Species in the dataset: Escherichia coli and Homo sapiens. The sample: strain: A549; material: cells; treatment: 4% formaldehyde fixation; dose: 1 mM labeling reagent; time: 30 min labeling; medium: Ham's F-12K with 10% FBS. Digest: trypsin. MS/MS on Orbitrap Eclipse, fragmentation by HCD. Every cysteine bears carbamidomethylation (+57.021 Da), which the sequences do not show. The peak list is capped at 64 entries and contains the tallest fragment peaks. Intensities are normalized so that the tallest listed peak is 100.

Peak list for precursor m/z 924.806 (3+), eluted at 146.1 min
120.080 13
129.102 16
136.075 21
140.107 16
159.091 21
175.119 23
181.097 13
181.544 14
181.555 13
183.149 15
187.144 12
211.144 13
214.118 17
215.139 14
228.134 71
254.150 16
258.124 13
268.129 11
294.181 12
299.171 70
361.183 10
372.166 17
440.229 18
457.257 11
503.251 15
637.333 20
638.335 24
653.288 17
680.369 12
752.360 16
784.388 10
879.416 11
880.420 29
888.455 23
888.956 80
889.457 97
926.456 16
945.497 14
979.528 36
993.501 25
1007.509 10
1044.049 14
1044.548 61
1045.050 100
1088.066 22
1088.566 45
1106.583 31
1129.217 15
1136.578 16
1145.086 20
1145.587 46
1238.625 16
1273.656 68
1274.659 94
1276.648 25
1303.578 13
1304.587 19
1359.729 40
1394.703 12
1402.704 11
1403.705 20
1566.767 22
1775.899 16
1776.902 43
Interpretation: INAWNSPTLPIYEPGLKEVVESCR (probable)
Modifications: only the fixed ones; Calculated mass: 2771.3953 Da; From protein: UDP-glucose 6-dehydrogenase (UGDH, O60701); Location: 42-65; Neutral mass: 2771.396 Da; Order taken from the database: I1-N2, W4-S6, P7-L9, P10-Y12, P14-C23
Assigned peaks: 175.119 = y1 +R, 1273.656 = y11, 637.333 = y11(2+), 1402.704 = y12 +E, 1775.899 = y15 +PIY, 888.455 = y15(2+), 1044.049 = y18(2+) +PTL, 228.134 = b2 +IN, 299.171 = b3 +A, 372.166 = internal-NAW, 503.251 = internal-PIYE, 136.075 = immonium Y, 159.091 = immonium W, 1274.659 = y11 M+1